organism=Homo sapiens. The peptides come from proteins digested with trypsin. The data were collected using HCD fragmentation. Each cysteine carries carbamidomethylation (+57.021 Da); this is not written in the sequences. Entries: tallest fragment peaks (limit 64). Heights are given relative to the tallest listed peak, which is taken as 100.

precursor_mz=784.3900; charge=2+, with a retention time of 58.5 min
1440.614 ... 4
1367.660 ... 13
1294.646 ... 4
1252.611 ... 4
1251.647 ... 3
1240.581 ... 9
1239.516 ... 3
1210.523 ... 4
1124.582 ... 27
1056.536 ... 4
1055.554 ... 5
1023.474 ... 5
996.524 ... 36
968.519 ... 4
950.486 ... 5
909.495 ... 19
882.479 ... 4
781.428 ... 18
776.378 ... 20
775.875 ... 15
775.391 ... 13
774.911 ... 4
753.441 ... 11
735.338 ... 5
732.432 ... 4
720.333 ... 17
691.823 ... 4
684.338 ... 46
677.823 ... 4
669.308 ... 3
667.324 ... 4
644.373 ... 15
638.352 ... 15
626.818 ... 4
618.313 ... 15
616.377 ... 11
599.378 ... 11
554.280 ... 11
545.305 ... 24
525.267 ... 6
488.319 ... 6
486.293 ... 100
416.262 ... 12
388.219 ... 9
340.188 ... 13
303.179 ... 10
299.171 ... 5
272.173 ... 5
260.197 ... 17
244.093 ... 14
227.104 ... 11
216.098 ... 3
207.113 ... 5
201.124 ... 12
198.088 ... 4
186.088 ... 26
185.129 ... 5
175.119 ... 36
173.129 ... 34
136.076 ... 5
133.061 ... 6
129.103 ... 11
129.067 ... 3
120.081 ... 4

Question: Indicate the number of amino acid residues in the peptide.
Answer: 14 residues.

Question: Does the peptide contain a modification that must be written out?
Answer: Yes - deamidation on N3.

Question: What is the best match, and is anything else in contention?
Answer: SIN(+0.98)QQSGAHVELQR, 0.85; alternatively SINQ(+0.98)QSGAHVELQR, 0.05
Same sequence; the site is what is uncertain.

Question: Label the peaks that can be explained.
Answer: 175.119: y1, 303.179: y2, 416.262: y3, 545.305: y4, 644.373: y5, 781.428: y6, 909.495: y8, 996.524: y9, 1124.582: y10, 626.818: y11 2+, 1367.660: y12, 684.338: y12 2+, 201.124: b2, 554.280: y10-NH3 2+, 618.313: y11-NH3 2+, 173.129: a2, 775.391: parent-H2O 2+, 775.875: parent-NH3 2+, 129.067: int. GA, 198.088: int. QS-H2O, 216.098: int. QS, 244.093: int. N(+0.98)Q, 776.378: parent-NH3 2+ 13C

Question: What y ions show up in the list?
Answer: y1, y2, y3, y4, y5, y6, y8, y9, y10, y11 and y12.

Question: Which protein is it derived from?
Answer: Far upstream element-binding protein 3 (FUBP3, Q96I24), residues 379 to 392.

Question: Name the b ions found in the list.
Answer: b2.